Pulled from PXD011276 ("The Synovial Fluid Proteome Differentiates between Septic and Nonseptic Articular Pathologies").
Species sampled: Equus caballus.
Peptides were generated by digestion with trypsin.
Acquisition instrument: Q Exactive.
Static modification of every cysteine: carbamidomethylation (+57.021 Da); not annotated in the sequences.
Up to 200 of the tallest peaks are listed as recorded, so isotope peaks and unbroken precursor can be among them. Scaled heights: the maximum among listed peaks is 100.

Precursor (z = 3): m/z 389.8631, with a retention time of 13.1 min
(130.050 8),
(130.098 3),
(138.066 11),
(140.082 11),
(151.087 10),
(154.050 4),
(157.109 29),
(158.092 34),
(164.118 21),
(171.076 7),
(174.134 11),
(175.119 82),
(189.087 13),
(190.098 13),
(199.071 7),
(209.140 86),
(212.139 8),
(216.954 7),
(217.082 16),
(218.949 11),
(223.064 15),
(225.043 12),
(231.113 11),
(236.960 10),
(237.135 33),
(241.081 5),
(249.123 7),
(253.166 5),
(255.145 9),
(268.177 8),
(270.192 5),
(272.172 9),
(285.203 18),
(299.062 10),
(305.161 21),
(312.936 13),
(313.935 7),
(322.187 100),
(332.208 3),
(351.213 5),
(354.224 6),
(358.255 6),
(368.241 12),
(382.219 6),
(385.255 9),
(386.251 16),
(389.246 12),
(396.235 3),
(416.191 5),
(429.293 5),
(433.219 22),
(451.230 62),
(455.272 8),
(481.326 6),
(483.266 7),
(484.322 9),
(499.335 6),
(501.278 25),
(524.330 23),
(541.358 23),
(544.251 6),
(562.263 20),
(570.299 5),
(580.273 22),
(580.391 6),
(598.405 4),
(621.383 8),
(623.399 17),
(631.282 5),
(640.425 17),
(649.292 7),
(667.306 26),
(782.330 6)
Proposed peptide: RKTDSEEFR
Reliability: 99%
PTMs: none; Error: -0.5 ppm; Intensity explained: 50%; Backbone bonds with an ion: 7 of 8; Protein match: Sushi domain-containing protein (A0A3Q2HHD6); Position in protein: 113-121; Observed mass: 1166.567 Da
Assignments: 157.11 (y1-H2O) | 158.09 (y1-NH3) | 175.12 (y1) | 189.09 (int(TD-CO)) | 199.07 (int(TD-H2O)) | 217.08 (int(TD)) | 268.18 (b2-NH3) | 285.20 (b2) | 305.16 (y2-NH3) | 322.19 (y2) | 358.26 (a3) | 368.24 (b3-H2O) | 386.25 (b3) | 433.22 (y3-H2O) | 451.23 (y3) | 483.27 (b4-H2O) | 501.28 (b4) | 562.26 (y4-H2O) | 570.30 (b5-H2O) | 580.27 (y4) | 649.29 (y5-H2O) | 667.31 (y5) | 782.33 (y6)